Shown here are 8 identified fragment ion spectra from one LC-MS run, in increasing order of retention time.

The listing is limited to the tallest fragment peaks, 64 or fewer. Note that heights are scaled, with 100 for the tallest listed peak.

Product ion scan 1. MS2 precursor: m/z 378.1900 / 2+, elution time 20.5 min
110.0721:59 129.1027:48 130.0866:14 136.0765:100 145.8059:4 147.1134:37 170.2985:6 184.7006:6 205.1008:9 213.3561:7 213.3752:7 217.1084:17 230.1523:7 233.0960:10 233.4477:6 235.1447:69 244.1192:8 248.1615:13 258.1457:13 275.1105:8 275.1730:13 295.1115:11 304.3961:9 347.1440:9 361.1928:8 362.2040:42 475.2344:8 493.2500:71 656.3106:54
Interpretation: VYMSQK (0.90)
Monoisotopic mass: 754.3684 Da
Precursor error: -3.9 ppm
Stretches of unproven order: none
Interpreted peaks: 147.11: y1 +K, 275.17: y2 +Q, 362.20: y3 +S, 493.25: y4 +M, 656.31: y5 +Y, 129.10: y1-H2O, 130.09: y1-NH3, 258.15: y2-NH3, 475.23: y4-H2O, 235.14: a2, 295.11: int(YM), 136.08: Imm-Y

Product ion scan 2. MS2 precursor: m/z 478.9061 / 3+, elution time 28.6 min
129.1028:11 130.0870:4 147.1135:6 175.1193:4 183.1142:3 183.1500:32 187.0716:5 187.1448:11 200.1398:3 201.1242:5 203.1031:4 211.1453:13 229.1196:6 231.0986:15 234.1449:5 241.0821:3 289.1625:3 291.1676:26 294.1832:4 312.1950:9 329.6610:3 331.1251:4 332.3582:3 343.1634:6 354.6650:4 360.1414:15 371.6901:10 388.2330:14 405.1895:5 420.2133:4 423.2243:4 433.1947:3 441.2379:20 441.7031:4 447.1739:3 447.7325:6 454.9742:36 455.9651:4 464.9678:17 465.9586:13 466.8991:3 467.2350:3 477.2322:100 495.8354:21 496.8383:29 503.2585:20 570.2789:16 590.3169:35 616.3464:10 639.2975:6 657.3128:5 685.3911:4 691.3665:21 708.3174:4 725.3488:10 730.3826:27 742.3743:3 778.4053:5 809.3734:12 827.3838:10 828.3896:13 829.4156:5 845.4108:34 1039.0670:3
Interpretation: PITEESSTLGEGSK (0.99)
Monoisotopic mass: 1433.6886 Da
Precursor error: +5.5 ppm
Stretches of unproven order: P1-I2
Interpreted peaks: 147.11: y1 +K, 234.14: y2 +S, 291.17: y3 +G, 420.21: y4 +E, 477.23: y5 +G, 590.32: y6 +L, 691.37: y7 +T, 778.41: y8 +S, 211.15: b2 +PI, 312.20: b3 +T, 441.24: b4 +E, 570.28: b5 +E, 657.31: b6 +S, 129.10: y1-H2O, 130.09: y1-NH3, 294.18: b3-H2O, 423.22: b4-H2O, 639.30: b6-H2O, 827.38: b8-H2O, 183.15: a2, 187.07: int(GE), 203.10: int(TE-CO), 231.10: int(TE), 331.13: int(GEGS), 360.14: int(TEE), 447.17: int(TEES)

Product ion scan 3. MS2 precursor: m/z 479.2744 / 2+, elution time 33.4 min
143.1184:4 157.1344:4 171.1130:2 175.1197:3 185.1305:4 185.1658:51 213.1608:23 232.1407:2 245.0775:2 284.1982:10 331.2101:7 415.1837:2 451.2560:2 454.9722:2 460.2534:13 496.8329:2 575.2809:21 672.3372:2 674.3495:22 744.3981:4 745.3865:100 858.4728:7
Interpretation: VIAVN(deam)EVGR (0.99)
Monoisotopic mass: 956.5291 Da
Precursor error: +5.4 ppm
Stretches of unproven order: none
Interpreted peaks: 175.12: y1 +R, 232.14: y2 +G, 331.21: y3 +V, 460.25: y4 +E, 575.28: y5 +N(deam), 674.35: y6 +V, 745.39: y7 +A, 858.47: y8 +I, 213.16: b2 +VI, 284.20: b3 +A, 185.17: a2, 143.12: int(AV-CO), 157.13: int(IA-CO), 171.11: int(AV), 185.13: int(IA), 245.08: int(N(deam)E), 415.18: int(AVN(deam)E)

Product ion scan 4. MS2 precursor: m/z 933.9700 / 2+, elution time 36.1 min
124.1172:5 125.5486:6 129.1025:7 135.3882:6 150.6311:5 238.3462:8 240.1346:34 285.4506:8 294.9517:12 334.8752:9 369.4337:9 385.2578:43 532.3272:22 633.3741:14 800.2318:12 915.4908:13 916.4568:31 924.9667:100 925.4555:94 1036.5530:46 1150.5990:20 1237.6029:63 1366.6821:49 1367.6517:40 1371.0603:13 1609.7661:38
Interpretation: EKGSVESNGSSTATFPLR (0.90)
Monoisotopic mass: 1865.9119 Da
Precursor error: +7.2 ppm
Stretches of unproven order: E1-K2, G3-V5, G9-A13, P16-R18
Interpreted peaks: 385.26: y3 +PLR, 532.33: y4 +F, 633.37: y5 +T, 1036.55: y10, 1150.60: y11 +N, 1237.60: y12 +S, 1366.68: y13 +E, 1609.77: y16 +GSV, 240.13: b2-H2O, 924.97: precursor-H2O 2+, 925.46: precursor-NH3 2+

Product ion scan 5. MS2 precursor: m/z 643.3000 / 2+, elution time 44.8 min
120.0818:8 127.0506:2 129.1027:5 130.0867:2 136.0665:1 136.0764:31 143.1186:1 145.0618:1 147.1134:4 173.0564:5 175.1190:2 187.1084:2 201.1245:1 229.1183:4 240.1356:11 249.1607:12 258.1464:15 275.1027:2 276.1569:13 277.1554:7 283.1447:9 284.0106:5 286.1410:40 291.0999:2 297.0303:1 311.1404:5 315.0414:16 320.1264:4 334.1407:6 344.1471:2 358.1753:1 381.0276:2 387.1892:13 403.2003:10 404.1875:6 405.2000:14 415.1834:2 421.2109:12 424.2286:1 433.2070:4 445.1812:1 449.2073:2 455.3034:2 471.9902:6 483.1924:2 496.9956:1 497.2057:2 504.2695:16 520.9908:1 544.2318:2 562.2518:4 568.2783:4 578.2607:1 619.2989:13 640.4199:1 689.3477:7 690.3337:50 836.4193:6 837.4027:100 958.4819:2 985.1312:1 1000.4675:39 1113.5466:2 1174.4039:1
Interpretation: GDLYFAN(deam)VEEK (0.90)
Monoisotopic mass: 1284.5874 Da
Precursor error: -1.5 ppm
Stretches of unproven order: G1-D2
Interpreted peaks: 147.11: y1 +K, 276.16: y2 +E, 405.20: y3 +E, 504.27: y4 +V, 619.30: y5 +N(deam), 690.33: y6 +A, 837.40: y7 +F, 1000.47: y8 +Y, 1113.55: y9 +L, 173.06: b2 +GD, 286.14: b3 +L, 449.21: b4 +Y, 129.10: y1-H2O, 130.09: y1-NH3, 387.19: y3-H2O, 578.26: b5-H2O, 145.06: a2, 258.15: a3, 421.21: a4, 201.12: int(DL-CO), 229.12: int(DL), 249.16: int(LY-CO), 277.16: int(LY), 283.14: int(YF-CO), 311.14: int(YF), 334.14: int(FAN(deam)), 344.15: int(N(deam)VE), 415.18: int(AN(deam)VE), 424.23: int(LYF), 433.21: int(FAN(deam)V), 497.21: int(YFAN(deam)), 120.08: Imm-F, 136.08: Imm-Y

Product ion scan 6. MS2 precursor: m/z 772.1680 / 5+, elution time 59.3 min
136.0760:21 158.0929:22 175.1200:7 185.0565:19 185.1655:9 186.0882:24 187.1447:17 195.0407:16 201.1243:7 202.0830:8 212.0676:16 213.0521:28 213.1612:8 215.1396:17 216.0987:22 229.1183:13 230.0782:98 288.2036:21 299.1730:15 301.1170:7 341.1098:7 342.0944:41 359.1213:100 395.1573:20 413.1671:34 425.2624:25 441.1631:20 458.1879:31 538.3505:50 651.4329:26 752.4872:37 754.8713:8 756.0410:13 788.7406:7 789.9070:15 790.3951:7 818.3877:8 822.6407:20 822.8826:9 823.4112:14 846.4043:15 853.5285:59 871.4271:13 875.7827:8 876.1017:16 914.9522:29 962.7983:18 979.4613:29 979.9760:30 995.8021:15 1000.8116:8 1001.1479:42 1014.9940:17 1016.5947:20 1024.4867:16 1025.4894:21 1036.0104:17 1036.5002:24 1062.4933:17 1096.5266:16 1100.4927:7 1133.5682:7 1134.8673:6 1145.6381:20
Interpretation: DNEVLTNADMENFVHVHAQDGEVM(ox)EYTTILHLR (0.85) / DNEVLTNADM(ox)ENFVHVHAQDGEVMEYTTILHLR (0.15)
Localization is not certain.
Monoisotopic mass: 3855.7832 Da
Precursor error: +5.3 ppm
Stretches of unproven order: D1-N2, L5-T6, D9-E11, N12-F13, V14-V16, H17-M24
Interpreted peaks under the best match: 175.12: y1 +R, 288.20: y2 +L, 425.26: y3 +H, 538.35: y4 +L, 651.43: y5 +I, 752.49: y6 +T, 853.53: y7 +T, 1016.59: y8 +Y, 1145.64: y9 +E, 1014.99: y17 2+, 788.74: y20 3+ +VHV, 875.78: y22 3+ +NF, 1000.81: y25 3+ +DME, 1024.49: y26 3+ +A, 1062.49: y27 3+ +N, 230.08: b2 +DN, 359.12: b3 +E, 458.19: b4 +V, 158.09: y1-NH3, 212.07: b2-H2O, 213.05: b2-NH3, 341.11: b3-H2O, 342.09: b3-NH3, 441.16: b4-NH3, 202.08: a2, 185.17: int(VL-CO), 186.09: int(NA), 187.14: int(LT-CO), 201.12: int(EV-CO), 213.16: int(VL), 215.14: int(LT), 216.10: int(TN), 229.12: int(EV), 301.12: int(NAD), 136.08: Imm-Y

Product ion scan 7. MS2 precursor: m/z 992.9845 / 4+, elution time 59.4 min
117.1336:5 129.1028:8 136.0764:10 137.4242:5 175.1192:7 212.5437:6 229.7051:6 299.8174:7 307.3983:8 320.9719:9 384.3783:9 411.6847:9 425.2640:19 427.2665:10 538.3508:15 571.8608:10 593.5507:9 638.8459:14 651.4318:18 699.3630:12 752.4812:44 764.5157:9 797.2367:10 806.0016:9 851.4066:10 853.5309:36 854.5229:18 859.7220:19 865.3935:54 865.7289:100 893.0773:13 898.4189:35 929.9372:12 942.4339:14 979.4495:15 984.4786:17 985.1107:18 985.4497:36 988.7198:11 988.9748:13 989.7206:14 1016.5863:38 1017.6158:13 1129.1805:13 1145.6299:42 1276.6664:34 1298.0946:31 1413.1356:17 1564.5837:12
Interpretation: KDNEVLTNADMENFVHVHAQDGEVMEYTTILHLR (0.90)
Monoisotopic mass: 3967.8833 Da
Precursor error: +6.4 ppm
Stretches of unproven order: K1-L6, T7-E23, H32-L33
Interpreted peaks: 175.12: y1 +R, 425.26: y3 +HL, 538.35: y4 +L, 651.43: y5 +I, 752.48: y6 +T, 853.53: y7 +T, 427.27: y7 2+, 1016.59: y8 +Y, 1145.63: y9 +E, 1276.67: y10 +M, 638.85: y10 2+, 699.36: b6, 865.39: b23 3+, 898.42: b24 3+ +V, 985.11: b26 3+ +ME, 988.72: precursor-NH3 4+, 136.08: Imm-Y, 865.73: b23 3+ isotope, 985.45: b26 3+ isotope, 988.97: precursor-NH3 4+ isotope

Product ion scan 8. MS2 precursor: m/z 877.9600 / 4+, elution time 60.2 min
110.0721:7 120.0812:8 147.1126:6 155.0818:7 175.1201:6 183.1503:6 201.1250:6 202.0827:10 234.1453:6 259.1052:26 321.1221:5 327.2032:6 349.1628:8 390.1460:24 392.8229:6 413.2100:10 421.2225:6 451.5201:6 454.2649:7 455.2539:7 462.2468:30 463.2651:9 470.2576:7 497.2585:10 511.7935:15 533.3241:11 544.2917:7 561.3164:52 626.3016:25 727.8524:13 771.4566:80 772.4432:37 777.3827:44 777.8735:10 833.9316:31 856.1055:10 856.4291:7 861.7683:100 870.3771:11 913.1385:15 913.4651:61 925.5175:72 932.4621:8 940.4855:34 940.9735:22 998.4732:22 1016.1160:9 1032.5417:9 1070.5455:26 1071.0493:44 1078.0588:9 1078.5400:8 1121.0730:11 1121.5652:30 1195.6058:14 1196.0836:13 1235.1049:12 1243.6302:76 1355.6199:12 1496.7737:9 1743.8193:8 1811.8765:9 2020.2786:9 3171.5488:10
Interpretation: VPNHLPLPGPPFSFQNVLVVLEDKEDEHNAR isolated at M+1 (0.90)
Monoisotopic mass: 3506.7947 Da
Stretches of unproven order: V1-L5, P6-L7, P8-G9, P11-F12, F14-Q15, N16-V17, L21-D23, E25-D26, H28-A30
Interpreted peaks: 175.12: y1 +R, 497.26: y4 +HNA, 626.30: y5 +E, 870.38: y7 +ED, 998.47: y8 +K, 1355.62: y11 +LED, 727.85: y12 2+ +V, 777.38: y13 2+ +V, 833.93: y14 2+ +L, 940.49: y16 2+ +NV, 1078.06: y18 2+ +FQ, 1121.57: y19 2+ +S, 1243.63: y21 2+ +PF, 861.77: y22 3+ +P, 913.14: y24 3+ +PG, 561.32: b5, 771.46: b7 +PL, 925.52: b9 +PG, 463.27: b9 2+, 511.79: b10 2+ +P, 1235.10: y21-NH3 2+, 544.29: b5-NH3, 454.26: b9-H2O 2+, 533.32: a5, 155.08: int(PG), 327.20: int(NVL), 349.16: int(PNH), 462.25: int(PNHL), 110.07: Imm-H, 120.08: Imm-F, 913.47: y24 3+ isotope

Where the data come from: Sample source (organism): Homo sapiens. Cleaved with trypsin. The peptide ions were fragmented by HCD.